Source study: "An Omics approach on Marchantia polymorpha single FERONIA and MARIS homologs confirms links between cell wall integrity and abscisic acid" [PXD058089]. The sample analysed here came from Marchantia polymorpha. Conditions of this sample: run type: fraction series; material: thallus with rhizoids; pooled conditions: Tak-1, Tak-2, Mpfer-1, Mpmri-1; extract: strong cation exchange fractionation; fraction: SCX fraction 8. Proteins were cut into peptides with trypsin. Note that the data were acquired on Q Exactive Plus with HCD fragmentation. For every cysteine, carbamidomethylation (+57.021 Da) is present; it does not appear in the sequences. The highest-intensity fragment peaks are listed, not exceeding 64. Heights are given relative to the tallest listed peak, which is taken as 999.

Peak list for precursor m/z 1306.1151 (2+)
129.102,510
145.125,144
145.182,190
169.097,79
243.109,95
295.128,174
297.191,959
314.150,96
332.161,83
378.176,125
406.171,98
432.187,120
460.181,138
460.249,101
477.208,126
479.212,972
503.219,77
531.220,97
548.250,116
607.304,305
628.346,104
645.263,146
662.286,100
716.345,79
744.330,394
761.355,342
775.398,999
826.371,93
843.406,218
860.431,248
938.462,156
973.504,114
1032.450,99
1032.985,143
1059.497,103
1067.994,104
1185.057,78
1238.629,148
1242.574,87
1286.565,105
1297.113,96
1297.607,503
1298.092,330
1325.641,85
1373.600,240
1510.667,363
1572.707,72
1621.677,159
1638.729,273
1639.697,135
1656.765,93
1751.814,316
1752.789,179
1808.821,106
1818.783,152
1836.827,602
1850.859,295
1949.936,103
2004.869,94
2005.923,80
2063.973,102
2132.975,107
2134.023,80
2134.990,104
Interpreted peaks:
mz,ion
295.128,y2 +FE
479.212,y4 +PS
607.304,y5 +K
775.398,y7 +PA
938.462,y8 +Y
1286.565,y11 +SCT
1373.600,y12 +S
1510.667,y13 +H
1638.729,y14 +Q
1751.814,y15 +I
1850.859,y16 +V
1949.936,y17 +V
2063.973,y18 +N
2134.990,y19 +A
1067.994,y19 2+
1185.057,y21 2+ +YA
243.109,b3 +GAN
406.171,b4 +Y
477.208,b5 +A
548.250,b6 +A
662.286,b7 +N
761.355,b8 +V
860.431,b9 +V
973.504,b10 +I
1238.629,b12 +QH
1325.641,b13 +S
1572.707,b15 +SC
1836.827,b17 +TY
1621.677,y14-NH3
1059.497,y19-NH3 2+
460.181,b5-NH3
531.220,b6-NH3
645.263,b7-NH3
744.330,b8-NH3
843.406,b9-NH3
1656.765,b16-NH3
378.176,a4
1808.821,a17
1297.113,prec-H2O 2+
1297.607,prec-NH3 2+
169.097,int(PA)
297.191,int(PAK)
332.161,int(YPA)
628.346,int(PAKPSF)
Hits: {"GANYAANVVIQHSSCTYPAKPSFE": "99%"}
PTMs: only the fixed ones; Theoretical neutral mass: 2610.2173 Da; Mass error: -0.6 ppm; Residues the ladder does not order: G1-N3, S14-C15, P18-A19, P21-S22, F23-E24